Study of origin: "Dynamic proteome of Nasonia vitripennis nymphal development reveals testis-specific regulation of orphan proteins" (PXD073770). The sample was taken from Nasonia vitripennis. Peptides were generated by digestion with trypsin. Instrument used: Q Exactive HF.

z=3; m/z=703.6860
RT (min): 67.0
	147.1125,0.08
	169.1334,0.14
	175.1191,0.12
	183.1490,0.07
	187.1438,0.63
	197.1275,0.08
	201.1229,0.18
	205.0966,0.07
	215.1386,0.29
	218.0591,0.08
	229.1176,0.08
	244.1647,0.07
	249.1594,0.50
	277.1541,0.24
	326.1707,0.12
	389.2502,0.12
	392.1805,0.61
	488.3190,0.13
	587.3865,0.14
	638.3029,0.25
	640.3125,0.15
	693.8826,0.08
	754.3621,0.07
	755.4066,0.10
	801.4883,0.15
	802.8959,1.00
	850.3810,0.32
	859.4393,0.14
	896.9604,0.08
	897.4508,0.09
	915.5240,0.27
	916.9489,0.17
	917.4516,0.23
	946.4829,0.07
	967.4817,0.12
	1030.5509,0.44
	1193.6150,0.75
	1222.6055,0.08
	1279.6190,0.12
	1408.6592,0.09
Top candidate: YLDIPVEGPFKPDHYRY
How sure: 0.99
PTMs: none; Error: -0.3 ppm; Intensity explained: 54%; Order not shown by the fragments: Y1-L2, P9-K11, P12-D13, H14-Y17
Interpreted peaks:
ion	m/z
internal-PV-CO	169.1334
internal-PV	197.1275
internal-LD-CO	201.1229
internal-LD	229.1176
a2+	249.1594
b2+	277.1541
internal-DIP	326.1707
b3+	392.1805
y4+	638.3029
y10++	640.3125
y12++	754.3621
y13++	802.8959
y6+	850.3810
y14++	859.4393
y15++	916.9489
y15++ 13C	917.4516
y9+	1222.6055
y10+	1279.6190
y11+	1408.6592
Probable second peptide in the scan: TLYDNVDVVTIR (2+, m/z 704.38): y1+ 175.1191, b2+ 215.1386, y3+ 389.2502, y4+ 488.3190, y5+ 587.3865, y8+ 915.5240, y9+ 1030.5509, y10+ 1193.6150